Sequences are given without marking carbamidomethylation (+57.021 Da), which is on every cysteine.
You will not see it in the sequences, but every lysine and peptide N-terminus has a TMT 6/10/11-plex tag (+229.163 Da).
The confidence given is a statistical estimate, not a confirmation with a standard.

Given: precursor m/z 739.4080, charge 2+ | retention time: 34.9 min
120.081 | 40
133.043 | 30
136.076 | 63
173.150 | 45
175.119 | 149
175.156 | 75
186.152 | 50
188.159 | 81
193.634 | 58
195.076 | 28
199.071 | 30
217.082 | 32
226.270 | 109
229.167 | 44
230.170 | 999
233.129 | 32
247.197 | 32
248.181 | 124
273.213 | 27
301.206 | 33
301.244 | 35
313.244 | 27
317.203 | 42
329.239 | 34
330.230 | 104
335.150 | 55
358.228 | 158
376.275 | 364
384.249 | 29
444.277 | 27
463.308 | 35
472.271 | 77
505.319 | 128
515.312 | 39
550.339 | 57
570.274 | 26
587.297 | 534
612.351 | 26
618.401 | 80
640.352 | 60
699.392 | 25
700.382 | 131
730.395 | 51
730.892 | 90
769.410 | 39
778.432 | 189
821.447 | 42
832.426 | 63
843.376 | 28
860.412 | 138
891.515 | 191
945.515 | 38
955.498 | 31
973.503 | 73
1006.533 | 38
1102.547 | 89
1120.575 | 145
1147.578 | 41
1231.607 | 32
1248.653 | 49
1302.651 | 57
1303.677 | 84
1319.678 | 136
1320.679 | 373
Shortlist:
* QNDICIEK, probability 0.99
Mods: only the fixed ones
Chemical formula: C57[13C]8H110N14[15N]2O20S
Calculated mass: 1476.8012 Da
Error: +0.2 ppm
Species: Homo sapiens
Measured neutral mass: 1476.801 Da
Marked peaks:
120.081 | 40 "?"
133.043 | 30 "immonium C(cam)"
136.076 | 63 "?"
173.150 | 45 "?"
175.119 | 149 "?"
175.156 | 75 "?"
186.152 | 50 "?"
188.159 | 81 "?"
193.634 | 58 "?"
195.076 | 28 "?"
199.071 | 30 "?"
217.082 | 32 "?"
226.270 | 109 "?"
229.167 | 44 "?"
230.170 | 999 "cleaved tag"
233.129 | 32 "?"
247.197 | 32 "?"
248.181 | 124 "?"
273.213 | 27 "?"
301.206 | 33 "?"
301.244 | 35 "?"
313.244 | 27 "?"
317.203 | 42 "?"
329.239 | 34 "?"
330.230 | 104 "a1"
335.150 | 55 "?"
358.228 | 158 "b1"
376.275 | 364 "y1"
384.249 | 29 "?"
444.277 | 27 "a2"
463.308 | 35 "?"
472.271 | 77 "b2"
505.319 | 128 "y2"
515.312 | 39 "?"
550.339 | 57 "?"
570.274 | 26 "b3-NH3"
587.297 | 534 "b3"
612.351 | 26 "?"
618.401 | 80 "y3"
640.352 | 60 "?"
699.392 | 25 "?"
700.382 | 131 "b4"
730.395 | 51 "p-H2O++"
730.892 | 90 "p-NH3++"
769.410 | 39 "?"
778.432 | 189 "y4"
821.447 | 42 "?"
832.426 | 63 "?"
843.376 | 28 "?"
860.412 | 138 "b5"
891.515 | 191 "y5"
945.515 | 38 "?"
955.498 | 31 "?"
973.503 | 73 "b6"
1006.533 | 38 "y6"
1102.547 | 89 "b7"
1120.575 | 145 "y7"
1147.578 | 41 "?"
1231.607 | 32 "?"
1248.653 | 49 "?"
1302.651 | 57 "?"
1303.677 | 84 "?"
1319.678 | 136 "?"
1320.679 | 373 "?"

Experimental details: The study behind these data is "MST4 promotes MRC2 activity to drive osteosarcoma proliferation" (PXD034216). The sample comes from Homo sapiens. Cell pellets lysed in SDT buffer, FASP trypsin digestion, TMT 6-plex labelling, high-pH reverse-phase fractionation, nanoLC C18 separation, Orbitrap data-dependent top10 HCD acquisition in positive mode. Sample details: strain: SaOS-2; material: osteosarcoma cells; tmt mix: MST4 overexpression and empty vector control, three replicates each. Digestion protease: trypsin. Instrument = Orbitrap Fusion; fragmentation = HCD.